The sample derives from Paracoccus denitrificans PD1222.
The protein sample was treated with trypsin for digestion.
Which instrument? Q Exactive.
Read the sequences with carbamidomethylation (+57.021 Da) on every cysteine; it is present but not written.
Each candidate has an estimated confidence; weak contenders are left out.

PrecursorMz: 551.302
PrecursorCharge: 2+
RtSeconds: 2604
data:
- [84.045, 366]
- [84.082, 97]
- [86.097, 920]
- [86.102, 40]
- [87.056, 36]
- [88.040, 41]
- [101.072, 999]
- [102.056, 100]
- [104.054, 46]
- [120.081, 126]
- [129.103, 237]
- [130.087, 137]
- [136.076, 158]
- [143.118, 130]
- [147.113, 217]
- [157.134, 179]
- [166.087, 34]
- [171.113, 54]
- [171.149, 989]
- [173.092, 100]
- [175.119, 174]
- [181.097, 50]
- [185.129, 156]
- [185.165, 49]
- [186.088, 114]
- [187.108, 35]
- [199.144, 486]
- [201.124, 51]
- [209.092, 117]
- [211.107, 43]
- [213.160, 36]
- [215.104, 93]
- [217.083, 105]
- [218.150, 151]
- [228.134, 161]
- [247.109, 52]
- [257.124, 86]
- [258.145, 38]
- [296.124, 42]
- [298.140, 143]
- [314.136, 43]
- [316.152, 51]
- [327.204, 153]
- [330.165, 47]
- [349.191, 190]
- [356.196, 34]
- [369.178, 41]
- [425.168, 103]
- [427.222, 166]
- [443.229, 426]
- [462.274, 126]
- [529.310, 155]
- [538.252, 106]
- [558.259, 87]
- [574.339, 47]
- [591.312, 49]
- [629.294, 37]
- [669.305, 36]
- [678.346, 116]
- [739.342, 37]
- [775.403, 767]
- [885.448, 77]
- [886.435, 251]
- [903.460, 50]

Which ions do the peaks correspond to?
[(147.113, "y1 +K"), (218.150, "y2 +A"), (349.191, "y3 +M"), (462.274, "y4 +L"), (591.312, "y5 +E"), (678.346, "y6 +S"), (775.403, "y7 +P"), (903.460, "y8 +Q"), (199.144, "b2 +VV"), (327.204, "b3 +Q"), (129.103, "y1-H2O"), (130.087, "y1-NH3"), (201.124, "y2-NH3"), (885.448, "y8-H2O"), (886.435, "y8-NH3"), (443.229, "y8-H2O++"), (171.149, "a2"), (217.083, "int(SE)"), (228.134, "int(VQ)"), (296.124, "int(PSE-H2O)"), (314.136, "int(PSE)"), (330.165, "int(SEL)"), (427.222, "int(PSEL)"), (558.259, "int(PSELM)"), (629.294, "int(PSELMA)"), (84.045, "E-H2O immonium"), (84.082, "K-NH3 immonium"), (86.097, "L/I immonium"), (101.072, "Q immonium"), (102.056, "E immonium"), (104.054, "M immonium")]

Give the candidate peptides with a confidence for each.
VVQPSELMAK
Confidence: 0.99

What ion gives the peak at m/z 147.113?
Assignment for m/z 147.113: y1, i.e. the last residue (K), charge 1+.

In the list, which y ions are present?
y1, y2, y3, y4, y5, y6, y7 and y8.